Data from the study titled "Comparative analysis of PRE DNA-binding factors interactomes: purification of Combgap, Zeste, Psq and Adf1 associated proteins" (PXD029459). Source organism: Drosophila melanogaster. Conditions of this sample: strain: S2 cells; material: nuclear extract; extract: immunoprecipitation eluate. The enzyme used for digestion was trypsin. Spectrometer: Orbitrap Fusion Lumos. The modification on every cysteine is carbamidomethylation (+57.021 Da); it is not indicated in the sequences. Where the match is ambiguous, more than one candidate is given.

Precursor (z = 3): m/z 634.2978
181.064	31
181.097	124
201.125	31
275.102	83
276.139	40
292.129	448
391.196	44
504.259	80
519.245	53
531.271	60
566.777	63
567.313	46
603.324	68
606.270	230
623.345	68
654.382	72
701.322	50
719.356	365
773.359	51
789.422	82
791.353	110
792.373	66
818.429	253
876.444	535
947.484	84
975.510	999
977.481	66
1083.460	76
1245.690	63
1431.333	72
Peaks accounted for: {"y4": 519.245, "y5": 606.270, "y6": 719.356, "y7": 818.429, "y8": 947.484, "b2": 276.139, "b7": 791.353, "b9": 1083.460, "b7-H2O": 773.359}
Possible sequences:
#1 FQEVSEAYEVLSDEQK	very likely, 90%
Error: -1.2 ppm
Explained intensity: 29%
Cleavages seen: 7 of 15
Neutral mass: 1899.872 Da